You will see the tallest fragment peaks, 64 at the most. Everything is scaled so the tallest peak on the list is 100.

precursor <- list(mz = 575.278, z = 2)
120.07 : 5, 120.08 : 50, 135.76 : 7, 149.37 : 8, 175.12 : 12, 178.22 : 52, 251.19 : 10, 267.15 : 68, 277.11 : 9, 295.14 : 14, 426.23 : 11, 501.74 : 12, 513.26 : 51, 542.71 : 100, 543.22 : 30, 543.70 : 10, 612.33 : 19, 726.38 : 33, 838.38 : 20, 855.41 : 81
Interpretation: FFENVSHNR
Confidence in the match: 0.99
Formula: C51H72N16O15
Backbone bonds with an ion: 6 of 8
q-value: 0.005
From protein: Uncharacterized protein (I4F81_004652, A0ACC3BWK5)
Order taken from the database: E3-N4, H7-N8
Matched peaks:
y7 855.41
a2 267.15
y4 513.26
immonium F 120.08
y7-NH3 838.38
y5 612.33
b2 295.14
y1 175.12
y8^2 501.74
y3 426.23

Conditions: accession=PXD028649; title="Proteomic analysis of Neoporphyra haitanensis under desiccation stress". Material from Pyropia haitanensis was analysed. Conditions of this sample: material: thalli; treatment: hydrated (control). The enzyme used for digestion was trypsin. The instrument was Orbitrap Fusion Lumos, and the fragmentation method was HCD.